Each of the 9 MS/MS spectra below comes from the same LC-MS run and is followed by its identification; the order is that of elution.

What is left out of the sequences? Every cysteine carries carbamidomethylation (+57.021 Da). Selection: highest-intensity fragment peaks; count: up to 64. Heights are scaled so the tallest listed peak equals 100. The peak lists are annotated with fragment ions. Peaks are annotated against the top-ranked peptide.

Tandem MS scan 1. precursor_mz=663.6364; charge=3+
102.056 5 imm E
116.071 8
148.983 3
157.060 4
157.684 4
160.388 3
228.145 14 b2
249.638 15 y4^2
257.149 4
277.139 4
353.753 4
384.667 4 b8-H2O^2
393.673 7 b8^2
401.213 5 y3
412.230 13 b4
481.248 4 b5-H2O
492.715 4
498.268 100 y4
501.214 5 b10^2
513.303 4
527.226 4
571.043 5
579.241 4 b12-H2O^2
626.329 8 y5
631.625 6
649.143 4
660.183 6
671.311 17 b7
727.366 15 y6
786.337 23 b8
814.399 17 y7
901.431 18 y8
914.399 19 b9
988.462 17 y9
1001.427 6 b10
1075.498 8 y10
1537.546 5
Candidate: RAPSSGDDQSSSSTQPPRE (confidence 0.99)
PTMs: none; Protein's organism: Homo sapiens; Order not fixed by the main ion series: R1-A2, P3-S4, S5-D7, P17-E19

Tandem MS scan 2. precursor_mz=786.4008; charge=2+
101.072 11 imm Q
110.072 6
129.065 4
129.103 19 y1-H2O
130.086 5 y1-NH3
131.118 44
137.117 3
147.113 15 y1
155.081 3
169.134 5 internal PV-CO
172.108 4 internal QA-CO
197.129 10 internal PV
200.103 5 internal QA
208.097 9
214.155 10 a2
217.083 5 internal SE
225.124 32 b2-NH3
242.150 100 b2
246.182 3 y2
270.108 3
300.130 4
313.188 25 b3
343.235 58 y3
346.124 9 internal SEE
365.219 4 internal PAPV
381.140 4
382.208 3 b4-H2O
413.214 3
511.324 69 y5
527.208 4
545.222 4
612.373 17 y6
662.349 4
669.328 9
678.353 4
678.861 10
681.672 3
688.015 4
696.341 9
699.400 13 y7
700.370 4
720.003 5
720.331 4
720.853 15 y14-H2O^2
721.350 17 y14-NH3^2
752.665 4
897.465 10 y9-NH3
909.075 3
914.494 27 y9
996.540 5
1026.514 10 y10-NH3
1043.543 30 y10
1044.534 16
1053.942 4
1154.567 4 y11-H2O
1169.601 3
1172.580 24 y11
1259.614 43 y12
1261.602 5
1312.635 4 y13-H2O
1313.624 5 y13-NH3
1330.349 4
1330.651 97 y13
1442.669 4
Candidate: IQASEEQSSTPAPVK (confidence 0.99)
PTMs: none; Protein's organism: Homo sapiens; Order not fixed by the main ion series: I1-Q2, Q7-S8, P11-A12

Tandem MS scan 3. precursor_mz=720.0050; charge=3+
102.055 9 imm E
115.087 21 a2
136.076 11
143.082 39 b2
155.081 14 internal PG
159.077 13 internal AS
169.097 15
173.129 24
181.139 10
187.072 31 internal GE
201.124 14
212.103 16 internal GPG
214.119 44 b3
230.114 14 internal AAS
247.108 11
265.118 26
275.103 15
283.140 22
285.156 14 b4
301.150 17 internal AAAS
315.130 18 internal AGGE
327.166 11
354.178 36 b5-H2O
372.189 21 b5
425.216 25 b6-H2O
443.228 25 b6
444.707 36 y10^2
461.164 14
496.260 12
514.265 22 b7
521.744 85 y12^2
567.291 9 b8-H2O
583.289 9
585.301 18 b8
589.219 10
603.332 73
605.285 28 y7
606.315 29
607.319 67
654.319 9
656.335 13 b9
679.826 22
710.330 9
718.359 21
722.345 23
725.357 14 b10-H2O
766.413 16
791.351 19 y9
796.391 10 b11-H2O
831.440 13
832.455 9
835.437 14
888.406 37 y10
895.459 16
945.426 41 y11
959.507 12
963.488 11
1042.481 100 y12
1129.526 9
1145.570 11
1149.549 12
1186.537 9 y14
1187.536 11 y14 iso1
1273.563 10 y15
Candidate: AAAASAAAASAASGSPGPGEGSAGGEK (confidence 0.99)
PTMs: none; Protein's organism: Homo sapiens; Order not fixed by the main ion series: S10-A12, G14-S15, G19-E20, G21-K27

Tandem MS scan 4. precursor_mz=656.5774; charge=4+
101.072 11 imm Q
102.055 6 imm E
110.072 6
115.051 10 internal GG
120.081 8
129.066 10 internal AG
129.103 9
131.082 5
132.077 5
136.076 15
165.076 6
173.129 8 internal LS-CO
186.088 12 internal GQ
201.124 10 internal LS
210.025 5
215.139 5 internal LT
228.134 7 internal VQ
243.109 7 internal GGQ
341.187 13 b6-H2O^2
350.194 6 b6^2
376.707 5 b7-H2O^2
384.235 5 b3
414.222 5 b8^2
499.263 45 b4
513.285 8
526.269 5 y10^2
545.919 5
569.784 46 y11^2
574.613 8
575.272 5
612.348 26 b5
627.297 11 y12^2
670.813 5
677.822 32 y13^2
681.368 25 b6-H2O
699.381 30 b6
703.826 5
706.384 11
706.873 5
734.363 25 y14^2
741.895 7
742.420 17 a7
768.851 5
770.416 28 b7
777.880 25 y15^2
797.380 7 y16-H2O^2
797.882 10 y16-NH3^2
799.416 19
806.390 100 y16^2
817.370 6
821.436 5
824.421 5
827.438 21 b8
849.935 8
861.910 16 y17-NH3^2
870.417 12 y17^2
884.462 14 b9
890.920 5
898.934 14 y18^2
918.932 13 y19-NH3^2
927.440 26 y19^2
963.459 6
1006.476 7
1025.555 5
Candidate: RVQDLSAGGQGSLTDSGPERRPEGPG (confidence 0.99)
PTMs: none; Protein's organism: Homo sapiens; Order not fixed by the main ion series: R1-Q3, G17-G26

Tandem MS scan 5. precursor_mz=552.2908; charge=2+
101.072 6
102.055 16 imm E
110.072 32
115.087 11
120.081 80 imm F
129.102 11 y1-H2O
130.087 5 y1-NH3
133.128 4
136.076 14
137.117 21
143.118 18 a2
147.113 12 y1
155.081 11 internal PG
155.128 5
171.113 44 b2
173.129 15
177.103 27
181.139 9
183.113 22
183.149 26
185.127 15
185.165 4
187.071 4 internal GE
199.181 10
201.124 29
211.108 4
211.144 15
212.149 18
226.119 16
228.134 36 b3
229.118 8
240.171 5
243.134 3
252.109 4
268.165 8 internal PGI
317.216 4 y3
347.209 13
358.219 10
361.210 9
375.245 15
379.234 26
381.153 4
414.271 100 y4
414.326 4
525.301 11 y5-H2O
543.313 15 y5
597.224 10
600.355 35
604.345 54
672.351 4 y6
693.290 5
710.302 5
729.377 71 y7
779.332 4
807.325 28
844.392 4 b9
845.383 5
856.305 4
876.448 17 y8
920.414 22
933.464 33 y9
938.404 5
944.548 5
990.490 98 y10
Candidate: IGGFGEEPGIK (confidence 0.99)
PTMs: none; Protein's organism: Homo sapiens; Order not fixed by the main ion series: none

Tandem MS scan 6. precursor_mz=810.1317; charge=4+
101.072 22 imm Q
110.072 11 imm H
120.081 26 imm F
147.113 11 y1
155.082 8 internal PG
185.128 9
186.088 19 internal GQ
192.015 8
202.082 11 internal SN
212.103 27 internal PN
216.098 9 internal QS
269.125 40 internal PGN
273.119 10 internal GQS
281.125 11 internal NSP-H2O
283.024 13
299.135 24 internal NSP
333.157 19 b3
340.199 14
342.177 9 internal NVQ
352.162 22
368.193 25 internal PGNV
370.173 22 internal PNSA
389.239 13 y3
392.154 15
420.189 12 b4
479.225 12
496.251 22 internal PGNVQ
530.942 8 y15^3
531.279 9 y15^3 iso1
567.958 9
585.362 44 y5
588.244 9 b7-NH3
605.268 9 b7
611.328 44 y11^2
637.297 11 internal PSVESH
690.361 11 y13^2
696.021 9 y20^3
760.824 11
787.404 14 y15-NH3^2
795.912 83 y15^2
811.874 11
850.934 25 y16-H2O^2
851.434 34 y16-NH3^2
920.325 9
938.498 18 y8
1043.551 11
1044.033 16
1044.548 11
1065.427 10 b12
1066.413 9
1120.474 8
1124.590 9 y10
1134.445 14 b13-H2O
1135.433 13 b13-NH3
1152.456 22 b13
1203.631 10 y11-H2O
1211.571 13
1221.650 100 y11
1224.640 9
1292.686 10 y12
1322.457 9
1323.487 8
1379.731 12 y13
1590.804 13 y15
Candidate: FGQSGGAGSDSNSPGNVQPNSAPSVESHPVLEK (confidence 0.90)
PTMs: none; Protein's organism: Homo sapiens; Order not fixed by the main ion series: F1-Q3, G5-A7, G8-N12, P14-Q18, P19-N20, S24-V25, E26-H28, P29-V30, L31-E32

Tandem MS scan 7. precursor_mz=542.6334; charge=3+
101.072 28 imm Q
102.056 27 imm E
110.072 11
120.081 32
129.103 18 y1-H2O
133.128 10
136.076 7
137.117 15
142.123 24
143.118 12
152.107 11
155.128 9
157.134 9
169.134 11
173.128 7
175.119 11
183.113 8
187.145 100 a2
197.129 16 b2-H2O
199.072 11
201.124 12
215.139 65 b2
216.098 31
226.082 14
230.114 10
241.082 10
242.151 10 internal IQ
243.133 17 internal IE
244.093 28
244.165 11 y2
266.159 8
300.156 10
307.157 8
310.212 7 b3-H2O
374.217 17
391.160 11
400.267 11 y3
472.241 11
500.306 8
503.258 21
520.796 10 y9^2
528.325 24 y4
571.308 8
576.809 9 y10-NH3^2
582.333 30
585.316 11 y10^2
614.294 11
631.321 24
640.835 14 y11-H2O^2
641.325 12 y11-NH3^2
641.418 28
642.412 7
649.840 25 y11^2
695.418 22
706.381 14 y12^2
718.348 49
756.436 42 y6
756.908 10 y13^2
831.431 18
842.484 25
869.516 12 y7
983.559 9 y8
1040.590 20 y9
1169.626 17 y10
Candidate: LTIEEGNLDIQRPK (confidence 0.99)
PTMs: none; Protein's organism: Homo sapiens; Order not fixed by the main ion series: D9-I10, P13-K14

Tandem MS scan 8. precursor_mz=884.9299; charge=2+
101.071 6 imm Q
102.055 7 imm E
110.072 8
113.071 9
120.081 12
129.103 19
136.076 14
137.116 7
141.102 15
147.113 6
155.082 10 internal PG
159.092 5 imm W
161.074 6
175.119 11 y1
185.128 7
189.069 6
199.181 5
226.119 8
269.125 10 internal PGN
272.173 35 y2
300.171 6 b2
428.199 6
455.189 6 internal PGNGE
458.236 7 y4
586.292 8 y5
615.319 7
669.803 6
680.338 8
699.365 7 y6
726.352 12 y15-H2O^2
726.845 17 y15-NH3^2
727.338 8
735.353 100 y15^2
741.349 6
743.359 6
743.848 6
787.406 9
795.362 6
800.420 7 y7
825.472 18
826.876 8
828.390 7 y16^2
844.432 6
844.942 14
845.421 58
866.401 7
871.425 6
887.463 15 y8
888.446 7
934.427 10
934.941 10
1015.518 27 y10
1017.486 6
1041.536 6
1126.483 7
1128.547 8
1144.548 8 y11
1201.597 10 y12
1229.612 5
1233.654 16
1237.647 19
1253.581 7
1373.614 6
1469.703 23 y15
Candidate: LWPGNGEGASTLQGEPR (confidence 0.90)
PTMs: none; Protein's organism: Homo sapiens; Order not fixed by the main ion series: P3-N5, G8-A9, G14-E15

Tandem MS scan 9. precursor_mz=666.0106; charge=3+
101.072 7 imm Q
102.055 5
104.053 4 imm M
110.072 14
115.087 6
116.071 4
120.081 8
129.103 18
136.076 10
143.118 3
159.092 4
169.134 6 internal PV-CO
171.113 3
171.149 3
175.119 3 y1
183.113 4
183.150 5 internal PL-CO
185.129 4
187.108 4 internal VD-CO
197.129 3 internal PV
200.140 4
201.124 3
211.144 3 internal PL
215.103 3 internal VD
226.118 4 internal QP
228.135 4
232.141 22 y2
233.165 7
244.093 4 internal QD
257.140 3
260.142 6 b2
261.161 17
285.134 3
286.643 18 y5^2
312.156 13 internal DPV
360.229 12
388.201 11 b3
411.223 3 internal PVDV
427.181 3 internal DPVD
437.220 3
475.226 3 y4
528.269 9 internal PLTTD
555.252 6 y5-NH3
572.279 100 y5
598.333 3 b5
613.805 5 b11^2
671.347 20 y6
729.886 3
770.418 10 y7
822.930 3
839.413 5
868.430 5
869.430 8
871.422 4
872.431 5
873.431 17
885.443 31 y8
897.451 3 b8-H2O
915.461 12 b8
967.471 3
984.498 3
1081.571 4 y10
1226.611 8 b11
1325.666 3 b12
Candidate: MKQPLTTDPVDVVPQDGR (confidence 0.99)
PTMs: none; Protein's organism: Homo sapiens; Order not fixed by the main ion series: M1-K2, P4-L5, T6-D8, P9-V10, Q15-D16

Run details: Taxonomy: Homo sapiens. Sample conditions: material: cultured cells; method: SILAC triplex (light, medium, heavy), Q Exactive HCD DDA; mixed cell types: embryonic stem cells, embryonic stem cell-derived MSC, bone marrow-derived MSC; extract: nuclear protein fraction; fraction: 2. Fragmentation type: HCD.